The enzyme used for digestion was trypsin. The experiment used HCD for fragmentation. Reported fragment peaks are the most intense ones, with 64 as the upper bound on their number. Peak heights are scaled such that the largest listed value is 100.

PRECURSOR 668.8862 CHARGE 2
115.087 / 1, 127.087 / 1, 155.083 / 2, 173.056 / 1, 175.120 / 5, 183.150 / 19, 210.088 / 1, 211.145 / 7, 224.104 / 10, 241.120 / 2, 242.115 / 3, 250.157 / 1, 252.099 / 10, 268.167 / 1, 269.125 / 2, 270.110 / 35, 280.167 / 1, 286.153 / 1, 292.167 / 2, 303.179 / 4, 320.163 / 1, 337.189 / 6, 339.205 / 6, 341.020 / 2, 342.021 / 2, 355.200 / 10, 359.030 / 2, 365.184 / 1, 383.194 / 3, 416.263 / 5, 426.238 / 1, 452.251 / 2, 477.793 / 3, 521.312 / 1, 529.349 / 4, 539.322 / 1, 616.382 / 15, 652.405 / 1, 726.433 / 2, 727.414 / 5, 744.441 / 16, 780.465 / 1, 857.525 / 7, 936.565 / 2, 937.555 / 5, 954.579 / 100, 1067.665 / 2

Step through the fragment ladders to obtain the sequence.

Neutral precursor mass: 1335.758 Da, from m/z 668.8862 at charge 2+.

Stepping through the y ions from the C-terminus, beginning from water plus a proton (19.018):
y1 175.120: +156.102 = R
y2 303.179: +128.059 = Q
y3 416.263: +113.084 = L/I
y4 529.349: +113.086 = L/I
y5 616.382: +87.033 = S
y6 744.441: +128.059 = Q
y7 857.525: +113.084 = L/I
y8 954.579: +97.054 = P
y9 1067.665: +113.086 = L/I
The gap from the last y ion to the whole peptide (MH+) is 269.10, which corresponds to residues left unassigned

b series from the N-terminal end, starting value H+ (1.007):
b2 173.056: +172.049 = maybe D + G; order not shown
b3 270.110: +97.054 = P
b4 383.194: +113.084 = L/I

From these steps alone: <172.049>PLPLQSLLQR. I and L are not distinguished.

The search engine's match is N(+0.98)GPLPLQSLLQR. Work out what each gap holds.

N(+0.98)G accounts for the 172.049 gap (calc. 172.048).
Whole peptide: calculated 1335.751 Da, measured 1335.758.

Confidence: high, 99%
Peaks accounted for: y1 (175.120), y2 (303.179), y3 (416.263), y4 (529.349), y5 (616.382), y6 (744.441), y7 (857.525), y8 (954.579), y8 2+ (477.793), y9 (1067.665), b2 (173.056), b3 (270.110), b4 (383.194), y2-NH3 (286.153), y6-H2O (726.433), y6-NH3 (727.414), y8-H2O (936.565), y8-NH3 (937.555), b3-H2O (252.099), b4-H2O (365.184), a3 (242.115), a4 (355.200), internal-GP-CO (127.087), internal-GP (155.083), internal-PL-CO (183.150), internal-PL (211.145), internal-GPL (268.167), internal-PLQ (339.205), internal-PLQS (426.238), internal-PLQSL (539.322), internal-PLQSLL (652.405)